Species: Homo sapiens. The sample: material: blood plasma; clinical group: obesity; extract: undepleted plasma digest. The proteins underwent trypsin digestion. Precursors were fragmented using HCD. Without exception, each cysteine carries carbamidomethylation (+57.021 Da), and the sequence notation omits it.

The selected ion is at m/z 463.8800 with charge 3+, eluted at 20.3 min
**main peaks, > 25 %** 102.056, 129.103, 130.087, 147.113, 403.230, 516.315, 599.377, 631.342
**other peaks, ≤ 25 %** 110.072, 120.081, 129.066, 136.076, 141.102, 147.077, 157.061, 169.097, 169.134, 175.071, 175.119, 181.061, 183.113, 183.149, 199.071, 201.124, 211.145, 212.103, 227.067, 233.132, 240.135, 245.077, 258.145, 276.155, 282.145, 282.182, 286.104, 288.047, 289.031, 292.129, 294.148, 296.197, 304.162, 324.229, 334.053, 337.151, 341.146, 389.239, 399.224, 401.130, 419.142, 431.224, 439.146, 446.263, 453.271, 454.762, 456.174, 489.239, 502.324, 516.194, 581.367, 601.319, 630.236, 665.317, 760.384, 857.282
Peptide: SSEDPNEDIVER [90%]
PTMs: none; Precursor error: +9.1 ppm; Intensity explained: 36%; Bonds covered: 9 of 11; Protein match: Immunoglobulin J chain (JCHAIN, P01591); Protein's organism: Homo sapiens; Measured neutral mass: 1388.618 Da; Order not fixed by the main ion series: E3-D4
Matched peaks: [(175.119, "y1 +R"), (304.162, "y2 +E"), (403.230, "y3 +V"), (516.315, "y4 +I"), (631.342, "y5 +D"), (760.384, "y6 +E"), (175.071, "b2 +SS"), (419.142, "b4 +ED"), (516.194, "b5 +P"), (630.236, "b6 +N"), (157.061, "b2-H2O"), (286.104, "b3-H2O"), (401.130, "b4-H2O"), (857.282, "b8-NH3"), (147.077, "a2"), (341.146, "int PNE"), (456.174, "int EDPN"), (102.056, "immonium E")]